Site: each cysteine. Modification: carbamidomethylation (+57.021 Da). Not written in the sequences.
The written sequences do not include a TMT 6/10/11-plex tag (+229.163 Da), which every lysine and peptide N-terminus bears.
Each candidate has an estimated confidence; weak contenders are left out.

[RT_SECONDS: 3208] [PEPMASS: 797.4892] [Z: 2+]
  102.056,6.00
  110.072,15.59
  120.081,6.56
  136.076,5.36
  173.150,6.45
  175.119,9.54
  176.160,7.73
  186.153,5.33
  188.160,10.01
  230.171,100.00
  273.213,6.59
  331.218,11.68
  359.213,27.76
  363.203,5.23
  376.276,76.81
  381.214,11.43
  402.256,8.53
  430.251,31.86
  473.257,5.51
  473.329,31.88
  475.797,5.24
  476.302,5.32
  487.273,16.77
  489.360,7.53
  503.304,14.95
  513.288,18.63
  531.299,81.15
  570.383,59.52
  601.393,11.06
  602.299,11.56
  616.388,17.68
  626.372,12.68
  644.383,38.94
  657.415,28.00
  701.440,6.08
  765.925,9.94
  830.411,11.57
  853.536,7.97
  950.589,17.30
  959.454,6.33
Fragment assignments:
m/z 102.056: immonium E
m/z 230.171: cleaved tag
m/z 331.218: a1
m/z 359.213: b1
m/z 376.276: y1
m/z 381.214: internal PPVS
m/z 402.256: a2
m/z 430.251: b2
m/z 473.329: y2
m/z 475.797: y7(2+)
m/z 476.302: y7(2+) isotope
m/z 503.304: a3
m/z 513.288: b3-H2O
m/z 531.299: b3
m/z 570.383: y3
m/z 616.388: a4
m/z 626.372: b4-H2O
m/z 644.383: b4
m/z 657.415: y4
m/z 853.536: y6
m/z 950.589: y7
ID: EATLPPVSPPK
Assignment confidence: 99%
Mods: only the fixed ones | Formula: C68[13C]8H126N14[15N]2O20 | Error: +6.0 ppm | Intensity explained: 79% | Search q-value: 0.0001 | Residues the ladder does not order: P6-V7

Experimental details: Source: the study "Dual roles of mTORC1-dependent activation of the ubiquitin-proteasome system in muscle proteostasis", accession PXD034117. The sample analysed here came from Mus musculus. Sample conditions: material: skeletal muscle. Enzymatic digestion was performed using trypsin. The mass spectrometer was Q Exactive HF.